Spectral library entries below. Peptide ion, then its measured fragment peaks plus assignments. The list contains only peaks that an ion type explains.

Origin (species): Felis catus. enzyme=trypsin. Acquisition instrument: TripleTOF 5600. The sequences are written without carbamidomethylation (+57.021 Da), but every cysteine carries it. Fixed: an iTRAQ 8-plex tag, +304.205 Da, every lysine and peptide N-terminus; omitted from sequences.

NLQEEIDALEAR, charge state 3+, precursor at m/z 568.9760
102.056:0.049 imm E
158.092:0.097 y1-17
175.119:0.261 y1
187.072:0.058 internal-DA
215.137:0.049 internal-EI-28
225.125:0.054 internal-EI-18
231.098:0.049 internal-EE-28
241.081:0.107 internal-EE-18
243.134:0.045 internal-EI
246.156:0.278 y2
258.111:0.052 internal-QE
259.093:0.046 internal-EE
300.156:0.095 internal-IDA
375.200:0.103 y3
391.258:0.070 a1
419.254:1.000 b1
429.201:0.043 internal-EIDA
488.287:0.090 y4
504.342:0.136 a2
532.341:0.238 b2
559.317:0.216 y5
660.393:0.202 b3
674.351:0.399 y6
787.429:0.183 y7
789.434:0.079 b4
916.476:0.059 y8
918.490:0.076 b5
1045.519:0.086 y9
Estimated probability: 0.90

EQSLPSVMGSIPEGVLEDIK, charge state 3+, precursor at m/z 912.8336
284.125:0.301 internal-PEG
305.211:0.122 tag ion
434.254:0.296 b1
451.316:0.576 y1
564.391:0.281 y2
631.344:0.168 b3-18
649.346:0.394 b3
679.425:0.113 y3
734.431:0.172 a4
744.414:0.145 b4-18
762.425:1.000 b4
808.460:0.151 y4
921.553:0.165 y5
928.493:0.163 b6-18
946.520:0.117 b6
1045.583:0.152 b7
1302.678:0.101 b10-18
1303.745:0.134 y9
1320.670:0.127 b10
Estimated probability: 0.99

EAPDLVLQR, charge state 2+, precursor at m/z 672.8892
175.119:0.121 y1
303.177:0.023 y2
305.211:0.027 tag ion
326.172:0.040 internal-PDL
399.233:0.026 y3-17
416.267:0.028 y3
434.252:0.363 b1
505.290:0.114 b2
628.413:0.277 y5
717.379:0.124 b4
830.449:0.045 b5
840.485:0.259 y7
894.513:0.021 y8-17
911.517:0.177 y8
929.524:0.061 b6
1344.777:1.000 parent
Estimated probability: 0.99